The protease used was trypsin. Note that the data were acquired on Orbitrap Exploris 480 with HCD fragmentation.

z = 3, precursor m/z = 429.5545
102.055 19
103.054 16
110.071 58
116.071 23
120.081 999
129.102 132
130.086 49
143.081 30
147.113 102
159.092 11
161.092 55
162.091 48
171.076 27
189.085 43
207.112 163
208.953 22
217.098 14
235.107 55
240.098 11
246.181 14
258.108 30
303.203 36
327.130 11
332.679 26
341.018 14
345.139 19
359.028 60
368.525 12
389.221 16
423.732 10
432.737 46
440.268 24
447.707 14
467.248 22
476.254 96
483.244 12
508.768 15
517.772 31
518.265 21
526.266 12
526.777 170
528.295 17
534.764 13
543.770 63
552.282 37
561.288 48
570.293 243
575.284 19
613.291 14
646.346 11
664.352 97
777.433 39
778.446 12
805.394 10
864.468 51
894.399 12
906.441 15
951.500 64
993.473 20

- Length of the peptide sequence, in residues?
  The peptide is 12 residues long.

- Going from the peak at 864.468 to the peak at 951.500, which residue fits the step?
  The two peaks differ by 87.032; this matches serine (S), residue mass 87.032.

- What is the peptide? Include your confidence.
  FSTSSLHSHGVK
Assignment confidence: 99%
Competing matches: nothing close

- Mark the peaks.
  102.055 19 unassigned
103.054 16 unassigned
110.071 58 imm H
116.071 23 unassigned
120.081 999 imm F
129.102 132 y1-H2O
130.086 49 y1-NH3
143.081 30 unassigned
147.113 102 y1
159.092 11 unassigned
161.092 55 int(ST-CO)
162.091 48 unassigned
171.076 27 int(ST-H2O)
189.085 43 int(ST)
207.112 163 a2
208.953 22 unassigned
217.098 14 b2-H2O
235.107 55 b2
240.098 11 unassigned
246.181 14 y2
258.108 30 unassigned
303.203 36 y3
327.130 11 unassigned
332.679 26 y6++
341.018 14 unassigned
345.139 19 unassigned
359.028 60 unassigned
368.525 12 unassigned
389.221 16 y7++
423.732 10 y8-H2O++
432.737 46 y8++
440.268 24 unassigned
447.707 14 unassigned
467.248 22 y9-H2O++
476.254 96 y9++
483.244 12 unassigned
508.768 15 unassigned
517.772 31 y10-H2O++
518.265 21 y10-NH3++
526.266 12 unassigned
526.777 170 y10++
528.295 17 unassigned
534.764 13 unassigned
543.770 63 unassigned
552.282 37 unassigned
561.288 48 y11-H2O++
570.293 243 y11++
575.284 19 unassigned
613.291 14 unassigned
646.346 11 y6-H2O
664.352 97 y6
777.433 39 y7
778.446 12 unassigned
805.394 10 unassigned
864.468 51 y8
894.399 12 unassigned
906.441 15 unassigned
951.500 64 y9
993.473 20 unassigned

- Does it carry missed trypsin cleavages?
  Zero missed sites.

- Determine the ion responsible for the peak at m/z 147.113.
  The signal at m/z 147.113 corresponds to y1, namely the last residue (K), charge 1+.